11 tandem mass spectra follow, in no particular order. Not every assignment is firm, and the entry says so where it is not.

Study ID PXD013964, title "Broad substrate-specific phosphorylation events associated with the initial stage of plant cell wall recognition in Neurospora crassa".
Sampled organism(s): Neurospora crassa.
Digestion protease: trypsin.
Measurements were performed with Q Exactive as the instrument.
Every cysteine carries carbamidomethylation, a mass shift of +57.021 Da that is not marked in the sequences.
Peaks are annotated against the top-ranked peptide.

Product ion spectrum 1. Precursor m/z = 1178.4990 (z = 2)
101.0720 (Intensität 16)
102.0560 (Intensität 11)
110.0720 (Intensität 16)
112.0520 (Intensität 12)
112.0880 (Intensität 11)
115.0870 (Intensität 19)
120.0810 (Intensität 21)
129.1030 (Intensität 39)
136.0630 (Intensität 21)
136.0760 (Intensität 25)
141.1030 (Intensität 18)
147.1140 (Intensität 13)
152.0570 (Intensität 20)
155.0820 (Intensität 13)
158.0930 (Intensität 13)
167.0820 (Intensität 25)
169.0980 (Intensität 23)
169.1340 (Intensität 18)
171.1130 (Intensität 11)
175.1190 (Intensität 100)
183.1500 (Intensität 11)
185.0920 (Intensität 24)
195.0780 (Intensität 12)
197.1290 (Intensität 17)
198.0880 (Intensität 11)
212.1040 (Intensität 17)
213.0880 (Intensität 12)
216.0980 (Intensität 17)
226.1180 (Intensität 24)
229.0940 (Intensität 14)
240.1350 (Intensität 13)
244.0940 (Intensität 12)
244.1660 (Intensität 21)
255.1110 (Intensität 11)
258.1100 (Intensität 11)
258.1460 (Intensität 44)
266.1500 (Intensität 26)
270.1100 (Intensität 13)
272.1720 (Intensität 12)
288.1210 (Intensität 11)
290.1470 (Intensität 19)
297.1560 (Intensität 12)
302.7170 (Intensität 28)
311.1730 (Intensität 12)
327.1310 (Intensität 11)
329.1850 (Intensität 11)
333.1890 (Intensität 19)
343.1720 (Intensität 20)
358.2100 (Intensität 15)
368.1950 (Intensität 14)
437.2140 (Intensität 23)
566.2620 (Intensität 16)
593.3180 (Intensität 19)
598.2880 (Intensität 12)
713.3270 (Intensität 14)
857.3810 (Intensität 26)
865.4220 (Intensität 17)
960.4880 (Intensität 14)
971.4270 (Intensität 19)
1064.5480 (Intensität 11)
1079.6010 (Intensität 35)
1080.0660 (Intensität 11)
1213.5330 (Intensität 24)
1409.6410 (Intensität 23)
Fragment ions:
y1+ +R	175.1190
y2+ +D	290.1470
y3+ +F	437.2140
y4+ +E	566.2620
y5+ +F	713.3270
y7+ +GS	857.3810
y8+ +N	971.4270
y10+ +NQ	1213.5330
y12+ +PV	1409.6410
b3+ +SGL	258.1460
b4+ +A	329.1850
y1-NH3+	158.0930
b3-H2O+	240.1350
b4-H2O+	311.1730
b5-H2O+	368.1950
b7-H2O+	598.2880
internal AGE	258.1100
internal GET-H2O	270.1100
internal GET	288.1210
immonium Q	101.0720
immonium E	102.0560
immonium R-NH3	112.0880
immonium F	120.0810
immonium Y	136.0760
Match: SGLAGETYS(ph)PVNQNGSFEFDR isolated at M+1
Posterior probability: 85%
Other contenders: SGLAGET(ph)YSPVNQNGSFEFDR isolated at M+1 [10%]
Localization is not certain.
Formula: C98H144N27O39P | Bonds covered: 11 of 20 | Order taken from the database: S1-L3, G5-S9, P10-V11, N12-Q13, G15-S16

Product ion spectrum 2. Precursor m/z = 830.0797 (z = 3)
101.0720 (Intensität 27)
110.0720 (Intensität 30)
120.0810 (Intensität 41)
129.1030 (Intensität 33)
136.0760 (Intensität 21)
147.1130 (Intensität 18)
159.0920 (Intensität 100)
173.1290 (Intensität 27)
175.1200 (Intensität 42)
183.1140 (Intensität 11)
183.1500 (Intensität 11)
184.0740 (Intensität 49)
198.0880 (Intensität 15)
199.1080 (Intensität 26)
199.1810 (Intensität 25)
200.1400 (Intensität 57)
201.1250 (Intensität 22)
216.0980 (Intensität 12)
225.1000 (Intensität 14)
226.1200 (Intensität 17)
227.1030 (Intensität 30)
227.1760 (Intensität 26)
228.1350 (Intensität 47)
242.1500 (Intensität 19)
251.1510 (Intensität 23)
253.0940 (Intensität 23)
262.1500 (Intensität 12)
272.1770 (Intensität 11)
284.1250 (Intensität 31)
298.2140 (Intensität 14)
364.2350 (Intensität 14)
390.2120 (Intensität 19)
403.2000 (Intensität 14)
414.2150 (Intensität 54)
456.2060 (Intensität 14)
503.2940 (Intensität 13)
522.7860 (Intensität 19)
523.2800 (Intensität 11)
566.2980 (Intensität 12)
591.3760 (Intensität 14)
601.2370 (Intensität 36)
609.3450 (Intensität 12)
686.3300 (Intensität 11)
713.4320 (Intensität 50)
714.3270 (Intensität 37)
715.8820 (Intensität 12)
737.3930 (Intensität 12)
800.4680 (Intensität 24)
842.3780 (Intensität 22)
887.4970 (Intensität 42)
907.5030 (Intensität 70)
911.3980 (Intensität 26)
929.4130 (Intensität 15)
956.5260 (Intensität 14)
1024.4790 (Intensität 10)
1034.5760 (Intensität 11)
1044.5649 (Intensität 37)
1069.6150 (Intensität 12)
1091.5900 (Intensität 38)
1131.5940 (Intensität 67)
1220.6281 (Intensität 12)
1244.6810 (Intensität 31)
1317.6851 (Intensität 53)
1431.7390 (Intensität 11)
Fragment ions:
y1+ +R	175.1200
y2+ +S	262.1500
y4+ +GA	390.2120
y5+ +L	503.2940
y7+ +PL	713.4320
y8+ +S	800.4680
y9+ +S	887.4970
y10+ +F	1034.5760
y11+ +G	1091.5900
y12+ +E	1220.6281
y13+ +P	1317.6851
b2+ +DH	253.0940
b5+ +SFN	601.2370
b6+ +I	714.3270
b7+ +Q	842.3780
b8+ +S	929.4130
b8-H2O+	911.3980
b8-H2O++	456.2060
b9-H2O+	1024.4790
a2+	225.1000
a6+	686.3300
internal GAS-H2O	198.0880
internal GAS	216.0980
internal LGA	242.1500
internal PEG	284.1250
immonium Q	101.0720
immonium H	110.0720
immonium F	120.0810
Match: DHSFNIQSLQPEGFSSPLLGASR isolated at M+1
Posterior probability: 95%
Formula: C109H167N31O36 | Bonds covered: 16 of 22 | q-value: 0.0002 | Order taken from the database: D1-H2, S3-N5, L9-Q10, P17-L18, G20-A21

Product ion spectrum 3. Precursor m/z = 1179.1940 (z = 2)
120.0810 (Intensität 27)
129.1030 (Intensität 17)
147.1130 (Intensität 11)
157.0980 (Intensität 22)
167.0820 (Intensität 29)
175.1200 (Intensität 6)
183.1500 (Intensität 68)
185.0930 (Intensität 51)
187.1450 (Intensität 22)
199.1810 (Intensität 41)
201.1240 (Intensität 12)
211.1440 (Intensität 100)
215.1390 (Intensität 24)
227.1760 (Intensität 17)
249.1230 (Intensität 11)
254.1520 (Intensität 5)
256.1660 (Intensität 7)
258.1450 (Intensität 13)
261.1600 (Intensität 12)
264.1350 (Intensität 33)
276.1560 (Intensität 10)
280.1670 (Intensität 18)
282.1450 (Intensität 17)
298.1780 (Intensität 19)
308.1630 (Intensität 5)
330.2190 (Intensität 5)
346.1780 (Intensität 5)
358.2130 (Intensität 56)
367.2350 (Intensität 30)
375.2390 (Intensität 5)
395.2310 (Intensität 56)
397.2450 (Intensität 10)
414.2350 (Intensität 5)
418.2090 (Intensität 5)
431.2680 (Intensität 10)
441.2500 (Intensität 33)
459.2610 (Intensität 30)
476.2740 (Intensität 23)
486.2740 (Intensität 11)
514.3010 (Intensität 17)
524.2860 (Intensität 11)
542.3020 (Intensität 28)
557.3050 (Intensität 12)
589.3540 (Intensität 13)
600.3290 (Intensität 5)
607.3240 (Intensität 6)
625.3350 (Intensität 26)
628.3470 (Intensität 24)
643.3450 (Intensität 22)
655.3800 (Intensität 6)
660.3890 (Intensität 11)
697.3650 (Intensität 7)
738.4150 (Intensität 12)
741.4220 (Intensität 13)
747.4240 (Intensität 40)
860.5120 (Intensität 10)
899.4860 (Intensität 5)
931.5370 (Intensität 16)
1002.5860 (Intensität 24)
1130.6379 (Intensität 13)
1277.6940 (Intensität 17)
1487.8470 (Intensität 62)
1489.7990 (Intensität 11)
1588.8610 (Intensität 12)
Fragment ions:
y1+ +K	147.1130
y2+ +E	276.1560
y4+ +SL	476.2740
y5+ +L	589.3540
y6+ +A	660.3890
y7+ +S	747.4240
y8+ +I	860.5120
y9+ +A	931.5370
y10+ +A	1002.5860
y11+ +Q	1130.6379
y12+ +F	1277.6940
y14+ +PI	1487.8470
b2+ +LI	227.1760
y1-H2O+	129.1030
y2-H2O+	258.1450
y11-NH3++	557.3050
a2+	199.1810
internal AAI	256.1660
internal PSP-H2O	264.1350
internal IPS-H2O	280.1670
internal PSP	282.1450
internal IPS	298.1780
internal FTP	346.1780
internal PLF	358.2130
internal IPSP	395.2310
internal FQAA	418.2090
internal PLFT	459.2610
internal PIFQ	486.2740
internal PIFQAA	628.3470
internal PSPLFT	643.3450
immonium F	120.0810
Match: LIPSPLFTPIFQAAISALSLEK isolated at M+1
Posterior probability: 90%
Formula: C113H182N24O30 | Bonds covered: 13 of 21 | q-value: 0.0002 | Order taken from the database: P3-T8, P9-I10, S19-L20

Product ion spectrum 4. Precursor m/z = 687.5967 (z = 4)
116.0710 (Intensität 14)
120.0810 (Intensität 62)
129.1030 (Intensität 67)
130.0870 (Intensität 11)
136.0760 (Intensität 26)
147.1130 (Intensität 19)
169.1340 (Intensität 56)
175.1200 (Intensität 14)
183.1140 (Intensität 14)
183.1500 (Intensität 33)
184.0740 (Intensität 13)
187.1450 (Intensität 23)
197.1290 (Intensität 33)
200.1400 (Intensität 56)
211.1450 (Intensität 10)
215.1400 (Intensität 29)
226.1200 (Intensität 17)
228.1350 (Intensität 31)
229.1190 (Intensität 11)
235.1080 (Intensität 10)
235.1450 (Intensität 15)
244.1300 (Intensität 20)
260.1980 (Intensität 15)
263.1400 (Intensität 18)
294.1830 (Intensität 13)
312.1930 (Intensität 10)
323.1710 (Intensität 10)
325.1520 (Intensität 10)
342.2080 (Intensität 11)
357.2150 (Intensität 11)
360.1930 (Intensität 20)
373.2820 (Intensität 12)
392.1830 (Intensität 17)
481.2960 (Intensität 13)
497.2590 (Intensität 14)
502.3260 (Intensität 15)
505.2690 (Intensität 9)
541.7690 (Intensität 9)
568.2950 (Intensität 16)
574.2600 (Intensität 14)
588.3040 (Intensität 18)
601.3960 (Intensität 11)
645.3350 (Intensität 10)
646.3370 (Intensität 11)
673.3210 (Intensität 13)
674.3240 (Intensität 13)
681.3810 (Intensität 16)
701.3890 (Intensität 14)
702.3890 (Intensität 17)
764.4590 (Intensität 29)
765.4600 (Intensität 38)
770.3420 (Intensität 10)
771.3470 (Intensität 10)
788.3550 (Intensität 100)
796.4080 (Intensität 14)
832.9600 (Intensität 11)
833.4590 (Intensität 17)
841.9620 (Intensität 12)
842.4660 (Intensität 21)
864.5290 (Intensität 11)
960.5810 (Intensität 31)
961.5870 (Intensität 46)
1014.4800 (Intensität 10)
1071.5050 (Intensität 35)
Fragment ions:
y1+ +R	175.1200
y4+ +ANH	497.2590
y5+ +A	568.2950
y6+ +L	681.3810
y7+ +D	796.4080
y9+ +SM	1014.4800
y10+ +G	1071.5050
b2+ +NL	228.1350
a2+	200.1400
immonium F	120.0810
Match: NLAADFLTDFIQVNIGSMDLAANHR isolated at M+1
Posterior probability: 80%

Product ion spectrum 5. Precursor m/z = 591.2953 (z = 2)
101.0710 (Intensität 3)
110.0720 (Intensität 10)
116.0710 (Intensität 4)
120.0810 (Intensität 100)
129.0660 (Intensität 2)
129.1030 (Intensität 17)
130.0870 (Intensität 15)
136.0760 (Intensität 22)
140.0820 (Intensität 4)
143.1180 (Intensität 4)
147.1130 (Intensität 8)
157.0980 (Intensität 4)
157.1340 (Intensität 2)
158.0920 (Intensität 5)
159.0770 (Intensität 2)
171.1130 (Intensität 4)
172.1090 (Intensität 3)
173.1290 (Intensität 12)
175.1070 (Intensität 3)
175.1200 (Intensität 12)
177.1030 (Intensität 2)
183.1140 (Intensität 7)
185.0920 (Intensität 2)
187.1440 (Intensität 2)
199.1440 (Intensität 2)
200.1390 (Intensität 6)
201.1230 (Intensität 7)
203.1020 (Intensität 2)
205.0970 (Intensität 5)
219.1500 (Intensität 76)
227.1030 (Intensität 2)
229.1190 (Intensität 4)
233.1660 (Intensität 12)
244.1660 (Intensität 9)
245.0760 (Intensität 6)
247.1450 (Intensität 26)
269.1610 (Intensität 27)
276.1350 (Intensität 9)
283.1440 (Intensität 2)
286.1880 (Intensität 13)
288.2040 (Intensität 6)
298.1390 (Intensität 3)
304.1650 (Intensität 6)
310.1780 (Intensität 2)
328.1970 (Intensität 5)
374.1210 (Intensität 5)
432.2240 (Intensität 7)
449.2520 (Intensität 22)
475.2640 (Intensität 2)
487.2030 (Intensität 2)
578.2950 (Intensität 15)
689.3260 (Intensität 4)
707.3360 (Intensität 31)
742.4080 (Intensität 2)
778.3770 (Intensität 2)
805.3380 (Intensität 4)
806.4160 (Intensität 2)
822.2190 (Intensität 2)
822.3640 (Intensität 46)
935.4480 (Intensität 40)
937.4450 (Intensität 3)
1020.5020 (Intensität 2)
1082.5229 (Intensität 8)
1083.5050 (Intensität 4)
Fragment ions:
y2+ +PR(me)	286.1880
y3+ +Y	449.2520
y4+ +E	578.2950
y5+ +E	707.3360
y6+ +D	822.3640
y7+ +I	935.4480
y8+ +F	1082.5229
b2+ +VF	247.1450
y1-NH3+	172.1090
y2-NH3+	269.1610
y3-NH3+	432.2240
y5-H2O+	689.3260
y6-NH3+	805.3380
a2+	219.1500
internal ID-CO	201.1230
internal ID	229.1190
internal DE	245.0760
internal DEE	374.1210
internal IDEE	487.2030
immonium F	120.0810
immonium Y	136.0760
Match: VFIDEEYPR(me)
Posterior probability: 65%

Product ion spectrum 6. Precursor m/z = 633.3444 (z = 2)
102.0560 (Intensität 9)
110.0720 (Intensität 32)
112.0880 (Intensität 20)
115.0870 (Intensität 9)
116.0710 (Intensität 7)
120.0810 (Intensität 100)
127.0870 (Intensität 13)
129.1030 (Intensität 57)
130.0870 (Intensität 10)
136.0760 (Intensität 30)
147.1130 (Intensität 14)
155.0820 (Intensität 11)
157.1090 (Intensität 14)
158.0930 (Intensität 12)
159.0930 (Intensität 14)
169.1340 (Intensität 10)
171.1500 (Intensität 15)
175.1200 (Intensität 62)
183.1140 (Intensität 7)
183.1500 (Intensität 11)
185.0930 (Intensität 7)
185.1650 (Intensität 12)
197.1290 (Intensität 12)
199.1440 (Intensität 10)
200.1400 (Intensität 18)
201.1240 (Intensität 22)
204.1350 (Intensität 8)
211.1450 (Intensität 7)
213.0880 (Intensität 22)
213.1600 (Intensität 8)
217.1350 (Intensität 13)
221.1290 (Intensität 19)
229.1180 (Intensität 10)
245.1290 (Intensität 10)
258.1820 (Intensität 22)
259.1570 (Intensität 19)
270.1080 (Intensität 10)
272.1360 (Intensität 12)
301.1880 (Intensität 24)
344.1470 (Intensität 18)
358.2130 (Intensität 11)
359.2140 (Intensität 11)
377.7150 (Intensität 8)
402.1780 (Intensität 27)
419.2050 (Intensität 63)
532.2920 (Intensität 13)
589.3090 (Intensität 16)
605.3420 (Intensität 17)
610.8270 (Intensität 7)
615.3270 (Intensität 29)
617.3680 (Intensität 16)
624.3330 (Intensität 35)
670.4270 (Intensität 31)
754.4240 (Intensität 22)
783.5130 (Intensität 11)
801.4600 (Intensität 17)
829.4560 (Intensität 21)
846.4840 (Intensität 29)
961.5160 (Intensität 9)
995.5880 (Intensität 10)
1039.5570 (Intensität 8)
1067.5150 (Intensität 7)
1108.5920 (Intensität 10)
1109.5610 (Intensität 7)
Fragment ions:
y1+ +R	175.1200
y7+	846.4840
y8+ +D	961.5160
y9+ +F	1108.5920
b3+ +RFD	419.2050
b4+ +L	532.2920
b7+ +TPV	829.4560
y1-H2O+	157.1090
y1-NH3+	158.0930
y2-NH3+	272.1360
b3-NH3+	402.1780
b5-H2O+	615.3270
prec-NH3++	624.3330
immonium R-NH3	112.0880
immonium F	120.0810
Match: RFDLTPVFNR isolated at M+1
Posterior probability: 99%
Formula: C58H89N17O15 | Bonds covered: 6 of 9 | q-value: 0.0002 | Order taken from the database: T5-V7, F8-N9

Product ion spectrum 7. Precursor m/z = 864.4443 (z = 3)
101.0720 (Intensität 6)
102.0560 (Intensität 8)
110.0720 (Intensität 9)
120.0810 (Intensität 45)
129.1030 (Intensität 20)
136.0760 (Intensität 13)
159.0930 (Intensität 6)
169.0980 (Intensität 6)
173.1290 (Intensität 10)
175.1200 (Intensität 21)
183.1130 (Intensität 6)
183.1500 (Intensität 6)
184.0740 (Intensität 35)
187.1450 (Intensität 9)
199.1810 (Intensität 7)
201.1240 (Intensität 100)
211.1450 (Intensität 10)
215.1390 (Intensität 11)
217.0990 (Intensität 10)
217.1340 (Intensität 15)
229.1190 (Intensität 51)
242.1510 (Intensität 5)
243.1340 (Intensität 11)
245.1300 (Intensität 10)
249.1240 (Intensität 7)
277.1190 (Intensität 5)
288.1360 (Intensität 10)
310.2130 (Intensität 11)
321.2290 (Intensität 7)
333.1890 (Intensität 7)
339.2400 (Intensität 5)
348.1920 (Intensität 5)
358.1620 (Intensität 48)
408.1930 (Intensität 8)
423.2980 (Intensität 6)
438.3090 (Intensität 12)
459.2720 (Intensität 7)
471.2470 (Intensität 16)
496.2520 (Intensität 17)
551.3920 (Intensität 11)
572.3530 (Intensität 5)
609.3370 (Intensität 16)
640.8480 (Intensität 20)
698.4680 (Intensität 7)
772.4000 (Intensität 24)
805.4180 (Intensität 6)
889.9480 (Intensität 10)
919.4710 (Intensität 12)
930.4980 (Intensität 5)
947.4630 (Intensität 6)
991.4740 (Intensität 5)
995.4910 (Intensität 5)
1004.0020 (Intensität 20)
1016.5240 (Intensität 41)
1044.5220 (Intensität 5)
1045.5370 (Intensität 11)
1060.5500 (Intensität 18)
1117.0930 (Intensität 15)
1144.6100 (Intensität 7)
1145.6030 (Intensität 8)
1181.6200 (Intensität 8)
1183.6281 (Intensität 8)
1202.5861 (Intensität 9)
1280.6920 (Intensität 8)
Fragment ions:
y1+ +R	175.1200
y3+ +TG	333.1890
y4+ +Y	496.2520
y5+ +L	609.3370
y6+ +Y	772.4000
y7+ +F	919.4710
y8+ +P	1016.5240
y10+ +GE	1202.5861
y14++	889.9480
y15++ +D	947.4630
y16++ +L	1004.0020
y17++ +I	1060.5500
y18++ +L	1117.0930
y19++ +E	1181.6200
b2+ +DL	229.1190
b3+ +E	358.1620
b4+ +L	471.2470
y16-NH3++	995.4910
a2+	201.1240
internal LE-CO	215.1390
internal PF-CO	217.1340
internal LE	243.1340
internal PF	245.1300
internal PFY	408.1930
immonium E	102.0560
immonium F	120.0810
immonium Y	136.0760
Match: DLELILDRYEKGEPFYLYTGR isolated at M+1
Posterior probability: 99%
Formula: C120H180N28O36 | Bonds covered: 14 of 20 | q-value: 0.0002 | Order taken from the database: D1-L2, R8-K11, G12-E13, T19-G20

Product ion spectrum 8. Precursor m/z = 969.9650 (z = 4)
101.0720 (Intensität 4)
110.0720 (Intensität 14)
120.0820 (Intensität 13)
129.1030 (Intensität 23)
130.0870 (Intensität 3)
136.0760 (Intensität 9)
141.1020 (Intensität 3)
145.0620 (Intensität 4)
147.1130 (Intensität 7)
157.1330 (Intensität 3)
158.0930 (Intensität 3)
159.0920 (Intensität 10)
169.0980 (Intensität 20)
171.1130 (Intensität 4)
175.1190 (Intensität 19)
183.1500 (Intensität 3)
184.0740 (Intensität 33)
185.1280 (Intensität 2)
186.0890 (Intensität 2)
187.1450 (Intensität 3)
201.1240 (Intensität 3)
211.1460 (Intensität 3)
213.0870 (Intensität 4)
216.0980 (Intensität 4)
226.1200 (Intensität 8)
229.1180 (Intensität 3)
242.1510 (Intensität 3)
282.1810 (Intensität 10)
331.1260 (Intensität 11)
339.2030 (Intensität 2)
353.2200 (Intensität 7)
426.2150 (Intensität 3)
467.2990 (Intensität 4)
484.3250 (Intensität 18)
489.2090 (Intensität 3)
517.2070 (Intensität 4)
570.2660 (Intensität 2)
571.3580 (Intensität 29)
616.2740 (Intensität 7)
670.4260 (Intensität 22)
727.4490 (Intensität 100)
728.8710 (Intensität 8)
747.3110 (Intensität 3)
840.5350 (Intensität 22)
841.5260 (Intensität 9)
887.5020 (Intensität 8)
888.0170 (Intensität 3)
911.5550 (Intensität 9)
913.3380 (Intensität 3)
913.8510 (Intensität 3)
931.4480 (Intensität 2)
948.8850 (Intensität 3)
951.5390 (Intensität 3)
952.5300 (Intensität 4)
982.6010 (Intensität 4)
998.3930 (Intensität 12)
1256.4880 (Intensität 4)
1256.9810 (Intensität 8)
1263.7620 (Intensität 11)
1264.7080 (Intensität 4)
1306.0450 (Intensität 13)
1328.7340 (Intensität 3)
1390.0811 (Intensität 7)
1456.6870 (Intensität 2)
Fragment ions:
y1+ +R	175.1190
y4+ +PIV	484.3250
y5+ +S	571.3580
y6+ +V	670.4260
y7+ +G	727.4490
y8+ +L	840.5350
y10+ +AA	982.6010
y19++	951.5390
b2+ +SG	145.0620
b3+ +A	216.0980
b4+ +D	331.1260
b5+ +W	517.2070
b6+ +V	616.2740
b7+ +M	747.3110
b23++	1256.4880
b24++ +V	1306.0450
b26++ +PA	1390.0811
y1-NH3+	158.0930
y4-NH3+	467.2990
a5+	489.2090
internal PA-CO	141.1020
internal AI-CO	157.1330
internal PA	169.0980
internal AV	171.1130
internal PI-CO	183.1500
internal AI	185.1280
internal ID-CO	201.1240
internal PI	211.1460
internal ID	229.1180
internal ALG	242.1510
internal PAI	282.1810
internal AVPA	339.2030
internal PAIA	353.2200
immonium H	110.0720
immonium W	159.0920
b23++ M+1	1256.9810
Match: SGADWVMVDCEHGNIDDAAMHEAVPAIAALGVSPIVR isolated at M+3
Posterior probability: 98%
Formula: C166H261N47O54S3 | Bonds covered: 17 of 36 | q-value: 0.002 | Order taken from the database: S1-G2, V8-A18, A19-A23, P25-A26, P34-V36

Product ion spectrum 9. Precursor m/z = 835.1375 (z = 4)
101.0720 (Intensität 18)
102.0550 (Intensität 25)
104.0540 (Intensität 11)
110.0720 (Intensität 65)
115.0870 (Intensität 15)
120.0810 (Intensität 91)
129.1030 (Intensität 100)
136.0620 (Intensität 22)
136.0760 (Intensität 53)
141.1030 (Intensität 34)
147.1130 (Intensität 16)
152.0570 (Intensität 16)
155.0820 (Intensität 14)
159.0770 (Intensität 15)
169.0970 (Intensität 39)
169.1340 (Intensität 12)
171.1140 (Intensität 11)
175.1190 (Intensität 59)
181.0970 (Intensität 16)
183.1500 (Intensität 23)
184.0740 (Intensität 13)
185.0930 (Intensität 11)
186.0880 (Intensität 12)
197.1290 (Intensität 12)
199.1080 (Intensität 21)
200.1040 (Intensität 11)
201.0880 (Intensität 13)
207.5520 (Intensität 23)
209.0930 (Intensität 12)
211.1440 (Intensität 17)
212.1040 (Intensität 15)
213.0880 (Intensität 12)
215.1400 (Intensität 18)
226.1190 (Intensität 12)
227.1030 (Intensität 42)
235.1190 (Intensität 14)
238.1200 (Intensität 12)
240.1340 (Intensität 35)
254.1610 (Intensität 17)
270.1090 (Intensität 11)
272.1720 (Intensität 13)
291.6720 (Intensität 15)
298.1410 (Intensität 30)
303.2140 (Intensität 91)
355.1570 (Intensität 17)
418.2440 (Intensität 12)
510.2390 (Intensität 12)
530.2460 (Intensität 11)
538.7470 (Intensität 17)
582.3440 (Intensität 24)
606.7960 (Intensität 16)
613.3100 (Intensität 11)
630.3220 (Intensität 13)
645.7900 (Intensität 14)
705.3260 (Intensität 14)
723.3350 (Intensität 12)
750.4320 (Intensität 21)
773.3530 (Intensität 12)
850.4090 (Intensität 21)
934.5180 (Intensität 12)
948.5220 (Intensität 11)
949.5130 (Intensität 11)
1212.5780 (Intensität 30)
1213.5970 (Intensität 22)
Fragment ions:
y1+ +R	175.1190
y2+ +K	303.2140
y3+ +D	418.2440
y5+ +PD	630.3220
y7+ +GY	850.4090
y10+ +PHQ	1212.5780
y10++	606.7960
y21+++	773.3530
b2+ +RP	254.1610
b6+	613.3100
b10++	510.2390
b11++ +G	538.7470
b13-H3PO4++	645.7900
internal GPD	270.1090
immonium Q	101.0720
immonium M	104.0540
immonium H	110.0720
immonium Y	136.0760
Match: RPNSTGHGPDGMT(ph)PGTPLSALPHQGYPDDKR isolated at M+1
Posterior probability: 75%
Other contenders: RPNSTGHGPDGMTPGT(ph)PLSALPHQGYPDDKR isolated at M+1 [10%]
Localization is not certain.

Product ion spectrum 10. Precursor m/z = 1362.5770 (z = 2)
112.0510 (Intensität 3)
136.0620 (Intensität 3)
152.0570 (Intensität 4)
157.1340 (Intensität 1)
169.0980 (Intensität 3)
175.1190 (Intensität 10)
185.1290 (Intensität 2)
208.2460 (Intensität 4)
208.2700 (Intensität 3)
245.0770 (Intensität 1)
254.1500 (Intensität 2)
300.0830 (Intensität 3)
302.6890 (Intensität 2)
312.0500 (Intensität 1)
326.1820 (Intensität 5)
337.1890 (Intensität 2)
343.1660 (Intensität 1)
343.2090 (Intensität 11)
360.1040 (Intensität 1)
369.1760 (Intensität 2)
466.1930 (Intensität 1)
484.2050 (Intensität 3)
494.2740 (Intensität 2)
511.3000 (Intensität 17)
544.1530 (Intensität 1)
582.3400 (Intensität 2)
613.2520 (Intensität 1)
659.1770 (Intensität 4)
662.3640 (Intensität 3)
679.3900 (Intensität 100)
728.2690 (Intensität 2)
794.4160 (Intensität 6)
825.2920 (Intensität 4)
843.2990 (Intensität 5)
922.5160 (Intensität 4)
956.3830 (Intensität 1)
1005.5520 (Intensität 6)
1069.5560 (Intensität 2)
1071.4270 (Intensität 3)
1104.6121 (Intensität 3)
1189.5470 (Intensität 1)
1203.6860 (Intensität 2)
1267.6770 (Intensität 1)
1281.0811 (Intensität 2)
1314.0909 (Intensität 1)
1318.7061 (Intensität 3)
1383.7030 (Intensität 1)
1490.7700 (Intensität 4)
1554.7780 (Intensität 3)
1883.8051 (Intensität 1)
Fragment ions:
y1+ +R	175.1190
y3+ +PA	343.2090
y5+ +PA	511.3000
y6+ +A	582.3400
y7+ +P	679.3900
y8+ +D	794.4160
y9+ +K	922.5160
y10+ +M(ox)	1069.5560
y12+ +VV	1267.6770
y15+ +GDD	1554.7780
b2+ +LA	185.1290
b19++	1071.4270
y3-NH3+	326.1820
y5-NH3+	494.2740
y7-NH3+	662.3640
y10-CH4SO+	1005.5520
y11-CH4SO+	1104.6121
y12-CH4SO+	1203.6860
y13-CH4SO+	1318.7061
y15-CH4SO+	1490.7700
b3-H3PO4+	254.1500
b4-H3PO4+	369.1760
b5-H3PO4+	484.2050
b6-H3PO4+	613.2520
b7-H3PO4+	728.2690
b8-H3PO4+	843.2990
b9-H3PO4+	956.3830
a2+	157.1340
internal PA	169.0980
internal DE	245.0770
internal PAPA	337.1890
internal DDE	360.1040
Match: LAS(ph)DDEDDLDGDDVVM(ox)KDPAPAPAR isolated at M+1
Posterior probability: 99%
Formula: C108H172N29O49PS | Bonds covered: 11 of 24 | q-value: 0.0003 | Order taken from the database: L1-A2, S3-D10, G11-D13, P21-A22, P23-A24

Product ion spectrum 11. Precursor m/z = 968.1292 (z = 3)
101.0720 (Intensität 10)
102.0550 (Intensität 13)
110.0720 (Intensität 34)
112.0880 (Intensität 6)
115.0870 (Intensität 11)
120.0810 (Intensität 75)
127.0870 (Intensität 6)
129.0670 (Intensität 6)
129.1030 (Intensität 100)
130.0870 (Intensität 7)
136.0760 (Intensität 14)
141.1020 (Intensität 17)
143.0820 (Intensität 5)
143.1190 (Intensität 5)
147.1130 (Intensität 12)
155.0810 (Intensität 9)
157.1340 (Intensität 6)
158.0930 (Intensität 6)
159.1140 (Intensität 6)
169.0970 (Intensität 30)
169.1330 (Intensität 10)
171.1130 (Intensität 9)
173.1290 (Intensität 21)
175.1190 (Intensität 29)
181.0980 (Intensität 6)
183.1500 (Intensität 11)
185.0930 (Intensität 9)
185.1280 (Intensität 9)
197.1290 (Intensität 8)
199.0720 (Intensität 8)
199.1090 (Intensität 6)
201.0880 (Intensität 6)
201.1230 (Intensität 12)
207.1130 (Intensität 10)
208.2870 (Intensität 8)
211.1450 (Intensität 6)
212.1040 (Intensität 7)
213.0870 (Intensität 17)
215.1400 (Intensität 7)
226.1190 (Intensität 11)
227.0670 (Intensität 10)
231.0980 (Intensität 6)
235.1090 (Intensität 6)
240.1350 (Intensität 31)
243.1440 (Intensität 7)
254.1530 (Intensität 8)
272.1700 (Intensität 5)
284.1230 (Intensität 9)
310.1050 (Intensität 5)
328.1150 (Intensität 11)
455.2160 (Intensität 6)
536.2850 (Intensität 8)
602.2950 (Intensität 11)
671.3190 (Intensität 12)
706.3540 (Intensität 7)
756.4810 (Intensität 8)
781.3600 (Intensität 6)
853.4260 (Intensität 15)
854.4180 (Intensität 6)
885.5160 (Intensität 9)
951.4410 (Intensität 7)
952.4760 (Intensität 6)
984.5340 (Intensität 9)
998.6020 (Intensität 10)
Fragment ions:
y1+ +R	175.1190
y7+	756.4810
y8+ +E	885.5160
y9+ +I	998.6020
b2+ +SF	235.1090
b6+	781.3600
y1-NH3+	158.0930
b8-H3PO4+	951.4410
a2+	207.1130
internal PDD	328.1150
immonium Q	101.0720
immonium E	102.0550
immonium R-NH3	112.0880
immonium F	120.0810
Match: SFDFQRST(ph)PGPDDQMIIEAIQGVLR isolated at M+2
Posterior probability: 60%
Other contenders: SFDFQRS(ph)TPGPDDQMIIEAIQGVLR isolated at M+2 [25%]
Localization is not certain.